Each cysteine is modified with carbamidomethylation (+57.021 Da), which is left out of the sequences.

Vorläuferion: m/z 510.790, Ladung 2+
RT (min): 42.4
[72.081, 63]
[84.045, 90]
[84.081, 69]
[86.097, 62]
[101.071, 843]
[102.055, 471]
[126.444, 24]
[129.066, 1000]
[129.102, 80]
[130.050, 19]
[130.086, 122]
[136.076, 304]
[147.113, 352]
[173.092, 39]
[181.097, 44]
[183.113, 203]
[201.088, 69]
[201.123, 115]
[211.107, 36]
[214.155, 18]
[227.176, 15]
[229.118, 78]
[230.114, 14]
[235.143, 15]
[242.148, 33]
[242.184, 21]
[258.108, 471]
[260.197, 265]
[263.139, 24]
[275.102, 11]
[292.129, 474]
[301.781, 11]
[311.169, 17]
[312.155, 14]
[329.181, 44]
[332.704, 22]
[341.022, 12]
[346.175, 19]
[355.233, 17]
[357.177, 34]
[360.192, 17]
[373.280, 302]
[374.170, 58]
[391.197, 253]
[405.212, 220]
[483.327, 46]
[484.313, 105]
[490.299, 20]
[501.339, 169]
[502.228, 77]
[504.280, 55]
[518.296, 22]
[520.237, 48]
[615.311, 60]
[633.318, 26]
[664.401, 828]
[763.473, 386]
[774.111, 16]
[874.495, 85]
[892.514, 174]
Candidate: GAEVYQILK 99%
PTMs: none | Chemical formula: C47H77N11O14 | Matched intensity: 93% | Bonds covered: 7 of 8 | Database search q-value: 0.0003 | Protein's organism: Sordaria macrospora | Measured neutral mass: 1019.565 Da | Peptide ends: one end was not made by the enzyme | Order not fixed by the main ion series: G1-A2
Explained peaks: 72.081 [imm V], 84.045 [imm E-H2O], 84.081 [imm K-NH3], 86.097 [imm L/I], 101.071 [a2], 102.055 [imm E], 129.066 [b2], 129.102 [y1-H2O], 130.086 [y1-NH3], 136.076 [imm Y], 147.113 [y1], 173.092 [int AE-CO], 201.088 [int AE], 201.123 [int EV-CO], 211.107 [int EV-H2O], 214.155 [int QI-CO], 227.176 [int IL], 229.118 [int EV], 230.114 [a3], 235.143 [int VY-CO], 242.148 [int QI], 242.184 [y2-H2O], 258.108 [b3], 260.197 [y2], 263.139 [int VY], 292.129 [int YQ], 329.181 [a4], 332.704 [y5++], 355.233 [int QIL], 357.177 [b4], 373.280 [y3], 391.197 [int VYQ], 405.212 [int YQI], 483.327 [y4-H2O], 484.313 [y4-NH3], 501.339 [y4], 502.228 [b5-H2O], 504.280 [int VYQI], 518.296 [int YQIL], 520.237 [b5], 664.401 [y5], 763.473 [y6], 874.495 [y7-H2O], 892.514 [y7]

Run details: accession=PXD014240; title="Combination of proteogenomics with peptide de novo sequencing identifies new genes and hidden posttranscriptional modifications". Sample origin: Sordaria macrospora. Protein digestion was performed with trypsin.